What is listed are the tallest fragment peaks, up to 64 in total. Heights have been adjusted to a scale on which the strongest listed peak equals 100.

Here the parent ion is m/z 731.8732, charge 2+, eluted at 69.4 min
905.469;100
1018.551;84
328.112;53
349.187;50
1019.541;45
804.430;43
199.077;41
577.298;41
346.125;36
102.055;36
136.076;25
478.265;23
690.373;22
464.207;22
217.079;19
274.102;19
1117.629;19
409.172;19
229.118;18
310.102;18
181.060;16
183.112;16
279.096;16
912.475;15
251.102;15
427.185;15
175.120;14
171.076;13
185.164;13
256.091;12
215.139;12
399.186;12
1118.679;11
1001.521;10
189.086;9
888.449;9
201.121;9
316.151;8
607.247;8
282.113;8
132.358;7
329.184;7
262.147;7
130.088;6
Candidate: ESEVLTNILDSSR (99%)
Mods: none | Elemental formula: C60H103N17O25 | Mass error: +0.5 ppm | Cleavages seen: 11 of 12 | Species: Streptococcus pneumoniae | Residues whose order the peaks leave open: E1-S2
Identified fragments: 905.469 = y8, 1018.551 = y9, 328.112 = b3-18, 349.187 = y3, 804.430 = y7, 577.298 = y5, 346.125 = b3, 102.055 = a1, 690.373 = y6, 464.207 = y4, 217.079 = b2, 1117.629 = y10, 229.118 = internal EV, 427.185 = b4-18, 175.120 = y1, 215.139 = internal LT, 1001.521 = y9-17, 189.086 = a2, 888.449 = y8-17, 316.151 = internal SEV, 329.184 = internal LTN, 262.147 = y2

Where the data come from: The analysed material came from Streptococcus pneumoniae TIGR4. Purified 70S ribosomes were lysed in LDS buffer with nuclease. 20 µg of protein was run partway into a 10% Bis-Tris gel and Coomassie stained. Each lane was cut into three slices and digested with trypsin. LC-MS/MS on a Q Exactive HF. Peptides were generated by digestion with trypsin. The instrument was Q Exactive HF.